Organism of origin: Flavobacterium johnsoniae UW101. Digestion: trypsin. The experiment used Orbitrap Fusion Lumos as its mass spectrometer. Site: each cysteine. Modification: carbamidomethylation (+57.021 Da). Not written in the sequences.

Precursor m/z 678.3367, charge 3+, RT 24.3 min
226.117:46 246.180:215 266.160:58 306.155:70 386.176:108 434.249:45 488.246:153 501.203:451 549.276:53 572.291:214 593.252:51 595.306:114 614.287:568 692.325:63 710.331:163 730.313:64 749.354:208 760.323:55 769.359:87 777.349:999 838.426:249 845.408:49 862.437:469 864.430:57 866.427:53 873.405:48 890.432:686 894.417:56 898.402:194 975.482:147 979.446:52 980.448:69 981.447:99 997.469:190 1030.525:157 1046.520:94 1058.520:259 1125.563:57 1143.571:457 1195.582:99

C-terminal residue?
K = lysine.

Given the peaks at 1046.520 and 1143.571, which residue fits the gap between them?
Observed 97.051, residue mass 97.053, matched to proline (P).

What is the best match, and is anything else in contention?
#1 RNDDIYIPAHKDGYEVK | 99%

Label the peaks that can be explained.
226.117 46 unassigned
246.180 215 y2
266.160 58 internal HK
306.155 70 internal PAH
386.176 108 b3
434.249 45 internal PAHK
488.246 153 y8++
501.203 451 b4
549.276 53 internal PAHKD
572.291 214 y10++
593.252 51 unassigned
595.306 114 y5
614.287 568 b5
692.325 63 y6-H2O
710.331 163 y6
730.313 64 unassigned
749.354 208 a6
760.323 55 b6-NH3
769.359 87 unassigned
777.349 999 b6
838.426 249 y7
845.408 49 unassigned
862.437 469 a7
864.430 57 unassigned
866.427 53 unassigned
873.405 48 b7-NH3
890.432 686 b7
894.417 56 b15++
898.402 194 unassigned
975.482 147 y8
979.446 52 unassigned
980.448 69 unassigned
981.447 99 unassigned
997.469 190 unassigned
1030.525 157 a9
1046.520 94 y9
1058.520 259 b9
1125.563 57 y10-H2O
1143.571 457 y10
1195.582 99 b10

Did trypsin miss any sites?
2, C-terminal to R1 and K11.

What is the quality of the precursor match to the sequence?
Expected m/z 678.3411; deviation -6.5 ppm.

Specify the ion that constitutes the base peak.
m/z 777.349: b6, the first 6 residues (RNDDIY), charge 1+.